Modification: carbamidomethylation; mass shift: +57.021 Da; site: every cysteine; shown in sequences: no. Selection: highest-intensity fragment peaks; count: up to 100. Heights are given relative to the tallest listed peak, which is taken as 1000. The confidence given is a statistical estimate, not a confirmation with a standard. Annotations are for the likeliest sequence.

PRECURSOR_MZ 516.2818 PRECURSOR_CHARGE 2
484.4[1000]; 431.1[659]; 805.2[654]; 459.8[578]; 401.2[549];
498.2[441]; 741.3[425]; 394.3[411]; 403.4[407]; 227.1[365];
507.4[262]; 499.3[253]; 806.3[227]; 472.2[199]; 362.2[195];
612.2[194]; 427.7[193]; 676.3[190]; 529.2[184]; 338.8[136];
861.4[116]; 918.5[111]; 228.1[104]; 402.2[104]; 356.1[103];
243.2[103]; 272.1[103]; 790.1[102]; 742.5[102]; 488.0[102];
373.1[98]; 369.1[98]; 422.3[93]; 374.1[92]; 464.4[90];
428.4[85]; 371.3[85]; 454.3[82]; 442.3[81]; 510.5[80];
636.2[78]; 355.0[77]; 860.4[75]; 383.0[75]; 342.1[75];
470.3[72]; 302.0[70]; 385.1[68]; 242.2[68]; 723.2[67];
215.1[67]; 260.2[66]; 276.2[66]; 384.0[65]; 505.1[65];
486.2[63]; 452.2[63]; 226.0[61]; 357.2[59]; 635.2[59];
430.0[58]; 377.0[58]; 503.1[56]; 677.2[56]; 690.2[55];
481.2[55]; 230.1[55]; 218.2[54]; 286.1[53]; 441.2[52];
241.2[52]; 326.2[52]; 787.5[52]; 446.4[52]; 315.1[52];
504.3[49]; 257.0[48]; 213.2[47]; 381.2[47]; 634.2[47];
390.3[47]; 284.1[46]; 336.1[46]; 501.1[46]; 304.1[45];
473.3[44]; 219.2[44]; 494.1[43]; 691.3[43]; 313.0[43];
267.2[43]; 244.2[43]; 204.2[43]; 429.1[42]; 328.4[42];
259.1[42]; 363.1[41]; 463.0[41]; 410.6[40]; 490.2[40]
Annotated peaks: b2 (227.1), y2-H2O (286.1), y2 (304.1), y5(2+) (338.8), b3 (356.1), y3 (401.2), y3+i (402.2), y6(2+) (403.4), y7(2+) (459.8), b4 (503.1), parent-H2O(2+) (507.4), y4 (529.2), y5 (676.3), y5+i (677.2), y6 (805.2), y6+i (806.3), y7 (918.5)
Sequence: IIEM(+15.99)KPER 99%
PTMs: oxidation on M4
Elemental formula: C44H78N12O14S
Monoisotopic mass: 1030.5481 Da
Precursor mass error: +0.9 ppm
Intensity explained: 32%
Cleavages seen: 6 of 7
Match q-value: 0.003
Organism: Bacillus subtilis
Precursor neutral mass: 1030.549 Da

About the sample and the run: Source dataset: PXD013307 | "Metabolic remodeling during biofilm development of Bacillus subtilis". The material is from Bacillus subtilis subsp. subtilis NCIB 3610 = ATCC 6051 = DSM 10. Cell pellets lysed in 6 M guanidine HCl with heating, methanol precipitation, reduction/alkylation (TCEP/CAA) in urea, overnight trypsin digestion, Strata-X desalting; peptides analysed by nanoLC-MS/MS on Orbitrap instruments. Enzymatic digestion was performed using trypsin. The technique used to fragment the peptides was HCD. MS2 resolution: low (0.5 m/z tolerance).